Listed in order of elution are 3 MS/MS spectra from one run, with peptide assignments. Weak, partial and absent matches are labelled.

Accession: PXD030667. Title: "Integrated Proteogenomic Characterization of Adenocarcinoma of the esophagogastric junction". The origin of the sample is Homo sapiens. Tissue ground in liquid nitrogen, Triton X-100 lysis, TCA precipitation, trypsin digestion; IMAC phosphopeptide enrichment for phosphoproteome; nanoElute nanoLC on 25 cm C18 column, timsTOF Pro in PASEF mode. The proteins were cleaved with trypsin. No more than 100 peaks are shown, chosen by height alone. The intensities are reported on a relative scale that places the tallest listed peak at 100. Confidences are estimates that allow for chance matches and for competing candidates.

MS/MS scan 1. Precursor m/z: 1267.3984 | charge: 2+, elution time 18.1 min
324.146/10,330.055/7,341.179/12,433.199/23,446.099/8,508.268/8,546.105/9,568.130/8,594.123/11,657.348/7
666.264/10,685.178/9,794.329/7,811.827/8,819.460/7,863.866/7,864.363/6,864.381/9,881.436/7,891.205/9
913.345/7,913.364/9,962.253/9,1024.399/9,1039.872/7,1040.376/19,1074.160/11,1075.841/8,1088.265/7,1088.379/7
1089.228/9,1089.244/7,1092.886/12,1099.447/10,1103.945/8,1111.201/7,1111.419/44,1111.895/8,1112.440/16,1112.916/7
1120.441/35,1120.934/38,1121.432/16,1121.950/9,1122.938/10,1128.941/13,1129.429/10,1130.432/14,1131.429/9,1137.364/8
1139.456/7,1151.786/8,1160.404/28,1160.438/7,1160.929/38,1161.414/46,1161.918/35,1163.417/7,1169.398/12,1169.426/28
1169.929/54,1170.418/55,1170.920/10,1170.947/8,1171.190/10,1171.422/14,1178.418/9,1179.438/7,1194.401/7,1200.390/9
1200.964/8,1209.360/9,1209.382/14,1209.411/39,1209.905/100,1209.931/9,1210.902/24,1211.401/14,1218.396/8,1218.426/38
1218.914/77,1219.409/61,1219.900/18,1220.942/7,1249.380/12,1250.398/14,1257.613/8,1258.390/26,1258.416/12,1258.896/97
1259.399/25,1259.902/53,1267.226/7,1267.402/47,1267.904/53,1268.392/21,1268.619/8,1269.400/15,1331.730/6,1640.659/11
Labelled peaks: no ion series assigned
Plausible peptides: no confident match

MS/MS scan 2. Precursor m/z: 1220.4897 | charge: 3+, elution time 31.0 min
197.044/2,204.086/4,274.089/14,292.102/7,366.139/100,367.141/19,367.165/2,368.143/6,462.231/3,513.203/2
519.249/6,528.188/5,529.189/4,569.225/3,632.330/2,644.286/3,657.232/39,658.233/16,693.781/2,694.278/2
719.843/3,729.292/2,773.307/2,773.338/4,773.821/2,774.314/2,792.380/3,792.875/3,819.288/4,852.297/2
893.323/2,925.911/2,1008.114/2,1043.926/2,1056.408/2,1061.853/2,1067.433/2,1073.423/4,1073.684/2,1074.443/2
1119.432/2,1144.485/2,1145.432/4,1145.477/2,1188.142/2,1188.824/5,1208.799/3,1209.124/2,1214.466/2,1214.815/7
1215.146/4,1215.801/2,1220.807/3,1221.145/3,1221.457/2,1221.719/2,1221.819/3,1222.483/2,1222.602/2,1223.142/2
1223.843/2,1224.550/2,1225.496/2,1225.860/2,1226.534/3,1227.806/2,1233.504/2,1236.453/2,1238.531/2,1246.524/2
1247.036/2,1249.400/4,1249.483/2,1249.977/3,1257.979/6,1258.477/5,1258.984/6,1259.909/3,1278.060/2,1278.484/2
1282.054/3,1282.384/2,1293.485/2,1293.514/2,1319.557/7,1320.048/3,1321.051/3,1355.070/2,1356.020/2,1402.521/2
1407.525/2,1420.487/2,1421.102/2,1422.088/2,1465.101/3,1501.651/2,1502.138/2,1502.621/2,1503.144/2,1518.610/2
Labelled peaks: 519.249 [y5]; 1257.979 [y23 2+]; 1258.984 [y23 2+ M+2]; 1258.477 [y23 2+ M+1]; 773.338 [b7]; 1073.423 [b10]; 462.231 [y4]; 1249.977 [y23-NH3 2+ M+1]; 644.286 [b6]; 1144.485 [b11]; 632.330 [y6]; 693.781 [y13 2+]; 729.292 [y14 2+]; 893.323 [y17-NH3 2+]; 1249.483 [y23-NH3 2+]; 513.203 [b5-H2O]; 694.278 [y13 2+ M+1]; 1293.514 [y24 2+]; 1214.466 [p-NH3 3+]; 1056.408 [b10-NH3]
Plausible peptides: {"EEGSQLENGEAPEENENEESAGTDS[Phospho]GQELGSEAR at M+1": 0.65, "EEGSQLENGEAPEENENEESAGT[Phospho]DSGQELGSEAR at M+1": 0.15}
Localization is not certain.

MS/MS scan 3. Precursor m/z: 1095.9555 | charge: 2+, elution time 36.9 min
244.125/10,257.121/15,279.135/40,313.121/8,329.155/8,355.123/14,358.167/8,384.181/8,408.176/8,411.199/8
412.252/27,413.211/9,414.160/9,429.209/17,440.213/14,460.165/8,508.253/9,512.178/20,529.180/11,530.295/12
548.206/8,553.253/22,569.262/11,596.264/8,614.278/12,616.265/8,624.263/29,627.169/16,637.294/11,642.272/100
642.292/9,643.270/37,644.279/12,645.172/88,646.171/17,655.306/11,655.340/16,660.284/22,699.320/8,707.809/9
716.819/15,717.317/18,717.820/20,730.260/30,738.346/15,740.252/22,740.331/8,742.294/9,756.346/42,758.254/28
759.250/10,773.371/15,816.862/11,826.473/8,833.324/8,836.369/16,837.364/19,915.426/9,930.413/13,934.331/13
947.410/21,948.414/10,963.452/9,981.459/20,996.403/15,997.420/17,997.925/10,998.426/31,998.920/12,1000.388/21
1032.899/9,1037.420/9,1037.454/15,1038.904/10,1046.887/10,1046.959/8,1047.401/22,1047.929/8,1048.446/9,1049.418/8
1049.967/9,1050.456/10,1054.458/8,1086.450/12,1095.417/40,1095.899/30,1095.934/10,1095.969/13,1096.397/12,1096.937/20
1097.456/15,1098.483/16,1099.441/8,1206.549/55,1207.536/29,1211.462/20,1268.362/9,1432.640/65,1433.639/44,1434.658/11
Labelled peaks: 645.172 [b6]; 1432.640 [y13]; 1206.549 [y11]; 1433.639 [y13 M+1]; 730.260 [a7]; 758.254 [b7]; 660.284 [b7-H3PO4]; 740.252 [b7-H2O]; 717.820 [y13 2+ M+2]; 717.317 [y13 2+ M+1]; 646.171 [b6 M+1]; 627.169 [b6-H2O]; 836.369 [y8]; 773.371 [y14 2+]; 996.403 [y9]; 716.819 [y13 2+]; 1086.450 [p-H2O 2+]; 707.809 [y13-H2O 2+]
Plausible peptides: {"SSSTS[Phospho]DIPEPLC[Carbamidomethyl]SDSSQGQK at M+1": 0.55, "S[Phospho]SSTSDIPEPLC[Carbamidomethyl]SDSSQGQK at M+1": 0.20, "SSS[Phospho]TSDIPEPLC[Carbamidomethyl]SDSSQGQK at M+1": 0.05, "SSST[Phospho]SDIPEPLC[Carbamidomethyl]SDSSQGQK at M+1": 0.05}
Localization is not certain.